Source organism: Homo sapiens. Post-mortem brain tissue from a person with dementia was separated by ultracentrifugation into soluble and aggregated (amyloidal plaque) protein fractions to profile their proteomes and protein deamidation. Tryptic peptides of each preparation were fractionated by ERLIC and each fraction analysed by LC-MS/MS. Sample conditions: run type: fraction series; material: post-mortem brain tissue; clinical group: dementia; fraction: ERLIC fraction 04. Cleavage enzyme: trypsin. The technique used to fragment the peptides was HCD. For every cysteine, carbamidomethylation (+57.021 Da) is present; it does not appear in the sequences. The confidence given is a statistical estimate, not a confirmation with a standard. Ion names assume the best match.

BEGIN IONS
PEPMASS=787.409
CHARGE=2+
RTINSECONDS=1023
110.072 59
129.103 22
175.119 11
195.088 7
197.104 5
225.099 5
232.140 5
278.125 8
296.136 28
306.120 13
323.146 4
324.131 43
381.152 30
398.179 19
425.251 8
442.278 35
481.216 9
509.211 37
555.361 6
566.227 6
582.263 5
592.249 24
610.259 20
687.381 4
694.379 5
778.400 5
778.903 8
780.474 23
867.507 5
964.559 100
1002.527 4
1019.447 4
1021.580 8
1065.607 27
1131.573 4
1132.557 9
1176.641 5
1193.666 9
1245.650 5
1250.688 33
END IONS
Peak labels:
y1 +R	175.12
y2 +G	232.14
y4 +PL	442.28
y5 +L	555.36
y8 +PGA	780.47
y9 +S	867.51
y10 +P	964.56
y11 +T	1065.61
y12 +Q	1193.67
y13 +G	1250.69
y14 2+ +H	694.38
b3 +[Acetyl]-GSH	324.13
b4 +G	381.15
b5 +Q	509.21
b6 +T	610.26
b11	1019.45
y4-NH3	425.25
y12-NH3	1176.64
b3-H2O	306.12
b6-H2O	592.25
a3	296.14
a5	481.22
a6	582.26
prec-H2O 2+	778.40
prec-NH3 2+	778.90
internal-HG	195.09
internal-SH-CO	197.10
internal-SH	225.10
internal-HGQ	323.15
immonium H	110.07
Proposed peptide: [Acetyl]-GSHGQTPSPGALPLGR (confidence 0.99)
Modified residues: acetylation on the N-terminus
Formula: C67H108N22O22
Calculated monoisotopic mass: 1572.8009 Da
Intensity explained: 87%
Species: Homo sapiens
Order taken from the database: G1-S2, P9-A11, P13-L14